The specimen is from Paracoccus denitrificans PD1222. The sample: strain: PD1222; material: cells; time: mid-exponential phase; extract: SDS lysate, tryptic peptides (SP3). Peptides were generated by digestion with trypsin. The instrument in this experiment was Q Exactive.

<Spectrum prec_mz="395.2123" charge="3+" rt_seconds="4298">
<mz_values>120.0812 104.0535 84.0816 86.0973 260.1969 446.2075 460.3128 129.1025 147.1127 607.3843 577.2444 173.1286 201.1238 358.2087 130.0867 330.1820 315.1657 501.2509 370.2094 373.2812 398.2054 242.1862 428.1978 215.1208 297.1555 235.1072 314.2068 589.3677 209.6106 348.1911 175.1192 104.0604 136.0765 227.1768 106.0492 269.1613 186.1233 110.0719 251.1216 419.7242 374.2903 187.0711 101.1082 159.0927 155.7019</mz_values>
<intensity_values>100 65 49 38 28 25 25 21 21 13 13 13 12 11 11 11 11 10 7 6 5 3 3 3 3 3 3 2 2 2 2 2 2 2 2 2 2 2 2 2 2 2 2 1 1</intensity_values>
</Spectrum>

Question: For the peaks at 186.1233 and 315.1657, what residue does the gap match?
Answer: The residue mass of glutamate (E) is 129.0426, which matches the gap of 129.0424.

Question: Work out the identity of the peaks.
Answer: 147.1127 y1 +K | 260.1969 y2 +L | 373.2812 y3 +I | 460.3128 y4 +S | 607.3843 y5 +F | 186.1233 b2 +KG | 315.1657 b3 +E | 446.2075 b4 +M | 577.2444 b5 +M | 129.1025 y1-18 | 130.0867 y1-17 | 242.1862 y2-18 | 589.3677 y5-18 | 297.1555 b3-18 | 428.1978 b4-18 | 101.1082 a1 | 173.1286 int(SI-28) | 187.0711 int(GE) | 201.1238 int(SI) | 227.1768 int(IL) | 235.1072 int(FS) | 314.2068 int(SIL) | 330.1820 int(FSI-18) | 348.1911 int(FSI) | 84.0816 K-17 immonium | 86.0973 L/I immonium | 104.0535 M immonium | 120.0812 F immonium

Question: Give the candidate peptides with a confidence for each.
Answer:
1. KGEMMFSILK (0.99)